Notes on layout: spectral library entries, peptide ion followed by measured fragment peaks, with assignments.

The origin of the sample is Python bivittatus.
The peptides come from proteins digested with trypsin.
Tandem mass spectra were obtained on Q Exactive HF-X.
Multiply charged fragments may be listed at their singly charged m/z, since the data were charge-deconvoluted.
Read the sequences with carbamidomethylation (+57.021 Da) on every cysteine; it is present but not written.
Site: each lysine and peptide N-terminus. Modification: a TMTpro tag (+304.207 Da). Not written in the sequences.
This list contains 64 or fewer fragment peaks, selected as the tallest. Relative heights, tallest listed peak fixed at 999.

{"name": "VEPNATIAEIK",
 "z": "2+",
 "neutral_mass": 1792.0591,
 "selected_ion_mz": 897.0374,
 "Mz": [110.072,120.081,136.076,138.055,168.066,173.150,175.119,179.170,186.076,204.087,230.170,232.177,233.180,274.092,305.215,323.225,369.224,376.288,388.288,392.248,404.283,418.299,451.320,490.295,505.331,522.357,533.326,564.404,618.352,691.417,693.447,717.423,744.424,764.484,815.459,877.567,878.571,888.536,916.506,917.511,932.504,951.526,979.618,1011.572,1029.591,1049.657,1100.624,1115.598,1176.648,1212.659,1229.669,1261.752,1342.757,1372.785,1390.792,1564.917,1615.919,1620.931,1632.938,1637.961,1729.946,1777.046,1794.075,2506.380],
 "i": [69,120,37,271,98,32,65,40,45,108,279,53,146,45,237,165,105,146,56,40,376,46,589,40,67,47,484,212,87,39,129,79,59,240,78,41,47,40,59,61,45,43,33,50,122,33,182,33,82,40,176,331,99,46,67,37,34,38,295,479,55,78,999,62],
 "annotation": ["","","","","","","","","","","","","","","cleaved tag","","","a1","","","b1","","y1","","a2","","b2","y2","","","y3","","b4","y4","b5","y5","","","b6","b6 isotope","","","","b7-H2O","b7","y7","b8","","","","b9","","b10","","","","","","","","","","",""]}
Assignment confidence: very strong